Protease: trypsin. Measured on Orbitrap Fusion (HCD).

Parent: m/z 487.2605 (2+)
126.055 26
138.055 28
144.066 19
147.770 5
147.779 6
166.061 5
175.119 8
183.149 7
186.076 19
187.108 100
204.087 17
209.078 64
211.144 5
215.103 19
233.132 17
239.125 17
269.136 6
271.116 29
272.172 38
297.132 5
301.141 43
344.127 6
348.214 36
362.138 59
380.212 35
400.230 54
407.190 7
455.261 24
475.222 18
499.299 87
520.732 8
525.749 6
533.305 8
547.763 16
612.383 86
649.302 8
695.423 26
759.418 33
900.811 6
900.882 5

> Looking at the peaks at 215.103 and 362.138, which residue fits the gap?
The gap amounts to 147.035; the matching residue is methionine (M) with oxidation at residue mass 147.035.

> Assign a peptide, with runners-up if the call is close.
* DVM(ox)LVQPR: 99%

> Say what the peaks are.
175.119	y1
187.108	a2
215.103	b2
272.172	y2
344.127	b3-H2O
348.214	y6-CH4SO++
362.138	b3
380.212	y6++
400.230	y3
455.261	prec-CH4SO++
475.222	b4
499.299	y4
612.383	y5
695.423	y6-CH4SO
759.418	y6

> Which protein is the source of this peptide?
Importin subunit beta-1 (KPNB1, Q14974), residues 786 to 793.

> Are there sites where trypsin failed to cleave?
Count: 0.